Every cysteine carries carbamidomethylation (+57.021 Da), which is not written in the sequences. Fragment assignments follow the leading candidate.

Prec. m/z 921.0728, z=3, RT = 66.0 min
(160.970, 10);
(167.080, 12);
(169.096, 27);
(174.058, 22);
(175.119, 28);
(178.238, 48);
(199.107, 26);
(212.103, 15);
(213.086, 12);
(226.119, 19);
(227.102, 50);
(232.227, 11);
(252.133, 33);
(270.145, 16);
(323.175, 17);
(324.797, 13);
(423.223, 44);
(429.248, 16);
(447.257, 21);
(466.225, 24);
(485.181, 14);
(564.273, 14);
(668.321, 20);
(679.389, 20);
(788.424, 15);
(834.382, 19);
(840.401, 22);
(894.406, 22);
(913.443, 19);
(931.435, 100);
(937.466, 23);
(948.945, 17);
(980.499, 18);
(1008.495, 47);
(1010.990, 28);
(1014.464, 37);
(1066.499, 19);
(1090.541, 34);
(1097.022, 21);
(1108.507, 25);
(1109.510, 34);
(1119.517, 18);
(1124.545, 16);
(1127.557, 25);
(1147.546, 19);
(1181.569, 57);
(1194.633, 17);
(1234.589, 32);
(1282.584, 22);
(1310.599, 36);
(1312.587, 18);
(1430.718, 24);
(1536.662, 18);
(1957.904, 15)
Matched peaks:
174.058	b1
252.133	PAT-H2O internal
270.145	PAT internal
429.248	y4-H2O
447.257	y4
466.225	y8²⁺
564.273	y10-H3PO4²⁺
668.321	PRPDMA internal
834.382	y7
913.443	y8-H2O
931.435	y8
1010.990	y18-H3PO4²⁺
1014.464	y9-H3PO4
1097.022	y20-H3PO4²⁺
1108.507	b10
1109.510	b10+i
1127.557	y10-H3PO4
1282.584	a12
1310.599	b12
1536.662	b14
Best hit: (+42.01)-MEPATAPRPDMAPELT(+79.97)PEEEQATK
Confidence: fairly confident, 90%
Chemical formula: C113H182N29O45PS2 | Precursor mass error: -2.1 ppm | Matched intensity: 41% | Bonds covered: 7 of 23 | Protein: Tyrosine-protein phosphatase non-receptor type 9 (Ptpn9, O35239) | Species: Mus musculus | Measured neutral mass: 2760.197 Da | Residues whose order the peaks leave open: E2-D10, M11-A12, P13-E14, L15-T16, Q21-K24

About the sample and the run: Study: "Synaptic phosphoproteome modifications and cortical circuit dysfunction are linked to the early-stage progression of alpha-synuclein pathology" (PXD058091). The origin of the sample is Mus musculus. Recorded for this sample: strain: C57; material: sensorimotor cortex homogenate; treatment: alpha-synuclein preformed fibrils; time: 3 months post-injection; extract: phosphopeptide enrichment (PolyMAC). The peptides result from digestion with trypsin. Note that the data were acquired on Orbitrap Fusion Lumos with HCD fragmentation.